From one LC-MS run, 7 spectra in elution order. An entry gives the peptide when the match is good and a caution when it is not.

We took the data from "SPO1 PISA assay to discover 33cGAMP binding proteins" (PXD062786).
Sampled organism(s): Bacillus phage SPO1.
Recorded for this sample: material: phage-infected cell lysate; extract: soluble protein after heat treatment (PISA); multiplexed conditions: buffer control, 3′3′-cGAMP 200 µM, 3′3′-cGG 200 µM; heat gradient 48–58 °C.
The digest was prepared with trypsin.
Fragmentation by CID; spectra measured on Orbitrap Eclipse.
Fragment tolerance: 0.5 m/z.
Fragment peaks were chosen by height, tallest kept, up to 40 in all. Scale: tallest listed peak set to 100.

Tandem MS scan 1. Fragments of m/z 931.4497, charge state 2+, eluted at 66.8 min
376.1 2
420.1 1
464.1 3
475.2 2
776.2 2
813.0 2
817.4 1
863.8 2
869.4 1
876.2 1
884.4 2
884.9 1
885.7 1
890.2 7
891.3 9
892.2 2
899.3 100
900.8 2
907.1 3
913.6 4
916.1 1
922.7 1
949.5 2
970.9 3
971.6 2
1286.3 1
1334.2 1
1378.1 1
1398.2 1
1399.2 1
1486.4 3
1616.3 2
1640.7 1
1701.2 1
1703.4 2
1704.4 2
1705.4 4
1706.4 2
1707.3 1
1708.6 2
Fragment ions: y3 +W[Dioxidation]AR 464.1 | y13 1486.4 | b2 +[TMTpro]-AV 475.2 | b6 891.3 | b6+i 892.2
Peptide: [TMTpro]-AVTSIDGM[Oxidation]TSDW[Dioxidation]AR 40%

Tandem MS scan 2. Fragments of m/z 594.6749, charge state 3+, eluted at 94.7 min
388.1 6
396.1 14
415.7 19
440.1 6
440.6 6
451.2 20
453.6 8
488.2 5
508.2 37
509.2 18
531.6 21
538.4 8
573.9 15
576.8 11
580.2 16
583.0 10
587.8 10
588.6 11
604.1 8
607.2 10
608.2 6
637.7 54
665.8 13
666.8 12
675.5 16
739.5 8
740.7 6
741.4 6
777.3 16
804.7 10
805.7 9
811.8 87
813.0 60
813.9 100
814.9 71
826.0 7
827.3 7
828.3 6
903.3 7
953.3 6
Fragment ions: y1 +K[TMTpro] 451.2 | y2 +G 508.2 | y3 +V 607.2 | y7²⁺ 538.4 | b6²⁺ 531.6 | b7²⁺ +L 587.8 | b8²⁺ +V 637.7 | b9²⁺ +G 665.8 | y3+i 608.2
Peptide: [TMTpro]-HYTPEELVGK[TMTpro] via the M+1 peak 98%
Order not fixed by the main ion series: H1-T3, P4-E6

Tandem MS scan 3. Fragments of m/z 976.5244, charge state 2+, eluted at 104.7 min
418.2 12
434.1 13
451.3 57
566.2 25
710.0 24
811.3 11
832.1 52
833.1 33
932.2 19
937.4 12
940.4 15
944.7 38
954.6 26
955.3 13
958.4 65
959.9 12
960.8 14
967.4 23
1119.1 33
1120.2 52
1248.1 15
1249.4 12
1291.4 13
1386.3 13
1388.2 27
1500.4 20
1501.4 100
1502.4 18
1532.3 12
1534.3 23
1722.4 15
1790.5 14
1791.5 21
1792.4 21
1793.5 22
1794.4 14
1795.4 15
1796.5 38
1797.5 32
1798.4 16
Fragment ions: y1 +K[TMTpro] 451.3 | y2 +D 566.2 | y7 1119.1 | y9 +GD 1291.4 | y10²⁺ +Q 710.0 | b1 +[TMTpro]-I 418.2 | b5 832.1 | b11 1500.4 | y1-NH3 434.1 | b5+i 833.1
Peptide: [TMTpro]-INQGDGGYYLDK[TMTpro] via the M+1 peak 98%
Order not fixed by the main ion series: G4-D5, G6-L10

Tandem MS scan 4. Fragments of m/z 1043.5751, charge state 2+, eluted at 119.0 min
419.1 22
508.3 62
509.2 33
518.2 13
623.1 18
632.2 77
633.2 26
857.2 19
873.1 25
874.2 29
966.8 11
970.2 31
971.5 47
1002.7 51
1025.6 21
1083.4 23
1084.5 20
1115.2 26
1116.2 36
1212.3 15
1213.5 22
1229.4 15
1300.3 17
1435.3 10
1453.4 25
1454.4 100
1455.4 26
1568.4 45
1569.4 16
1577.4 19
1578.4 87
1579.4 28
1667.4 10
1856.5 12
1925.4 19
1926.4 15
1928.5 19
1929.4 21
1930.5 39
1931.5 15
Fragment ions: y2 +GK[TMTpro] 508.3 | y3 +D 623.1 | y5 +SY 873.1 | y7 +IE 1115.2 | y10 +PQI 1453.4 | b1 +[TMTpro]-N 419.1 | b2 +V 518.2 | b3 +N 632.2 | b5 +PQ 857.2 | b6 +I 970.2 | b7 +I 1083.4 | b8 +E 1212.3 | b11 +SYD 1577.4 | b3+i 633.2 | b7+i 1084.5
Peptide: [TMTpro]-NVNPQIIESYDGK[TMTpro] via the M+1 peak 85%; or [TMTpro]-NVN[Deamidated]PQIIESYDGK[TMTpro] 10%
Order not fixed by the main ion series: P4-Q5, S9-Y10, G12-K13

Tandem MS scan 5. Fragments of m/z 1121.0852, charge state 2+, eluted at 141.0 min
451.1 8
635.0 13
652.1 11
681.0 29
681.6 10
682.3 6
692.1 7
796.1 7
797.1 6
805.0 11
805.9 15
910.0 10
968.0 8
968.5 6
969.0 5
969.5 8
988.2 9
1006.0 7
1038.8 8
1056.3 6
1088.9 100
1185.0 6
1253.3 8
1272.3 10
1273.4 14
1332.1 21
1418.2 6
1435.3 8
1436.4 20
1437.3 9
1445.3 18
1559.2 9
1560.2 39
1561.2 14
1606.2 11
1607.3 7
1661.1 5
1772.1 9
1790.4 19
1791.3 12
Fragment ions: y3 +TEK[TMTpro] 681.6 | y5 +LD 910.0 | y6 +E 1038.8 | y11 1606.2 | b6 805.9 | b7 +Y 968.5 | b12 1560.2 | b13 +T 1661.1 | b14-H2O 1772.1 | b12+i 1561.2 | y11+i 1607.3
Peptide: [TMTpro]-GGSEGIYSFELDTEK[TMTpro] via the M+1 peak 99%
Order not fixed by the main ion series: G1-E4, G5-I6, S8-F9, L11-D12, E14-K15

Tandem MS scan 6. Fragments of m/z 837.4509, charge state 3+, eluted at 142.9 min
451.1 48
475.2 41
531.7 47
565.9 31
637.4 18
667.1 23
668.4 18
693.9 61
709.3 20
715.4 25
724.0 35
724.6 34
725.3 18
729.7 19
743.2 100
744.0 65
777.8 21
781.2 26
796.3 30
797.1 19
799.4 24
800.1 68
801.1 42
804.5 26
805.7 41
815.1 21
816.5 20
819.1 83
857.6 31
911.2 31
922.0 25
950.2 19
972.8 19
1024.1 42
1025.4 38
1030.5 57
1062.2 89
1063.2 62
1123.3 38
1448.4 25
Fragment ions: y1 +K[TMTpro] 451.1 | y2 +D 565.9 | y3 +T 667.1 | y4 +E 796.3 | y5 +D 911.2 | y6 +L 1024.1 | y7 +V 1123.3 | y10²⁺ +PNL 724.0 | y11²⁺ +I 781.2 | b5²⁺ 475.2 | b6 +I 1062.2 | b6²⁺ 531.7 | b8²⁺ +PN 637.4 | b9²⁺ +L 693.9 | b10²⁺ +V 743.2 | b11²⁺ +L 800.1 | b12²⁺ +D 857.6 | b13²⁺ +E 922.0 | b14²⁺ +T 972.8 | y10-H2O²⁺ or y10-NH3²⁺ 715.4 | y4+i 797.1 | b6+i 1063.2
Peptide: [TMTpro]-SHEYQIPNLVLDETDK[TMTpro] via the M+1 peak 99%
Order not fixed by the main ion series: S1-Q5, P7-N8

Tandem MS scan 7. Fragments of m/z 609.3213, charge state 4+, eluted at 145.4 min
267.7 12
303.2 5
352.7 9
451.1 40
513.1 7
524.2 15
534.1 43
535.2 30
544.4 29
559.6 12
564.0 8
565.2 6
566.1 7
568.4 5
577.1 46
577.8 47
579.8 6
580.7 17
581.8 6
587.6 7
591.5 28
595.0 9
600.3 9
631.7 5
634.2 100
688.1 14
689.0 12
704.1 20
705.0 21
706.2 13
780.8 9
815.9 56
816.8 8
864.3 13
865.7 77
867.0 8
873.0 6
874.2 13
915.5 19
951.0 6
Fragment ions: nothing assigned
Peptide: unidentified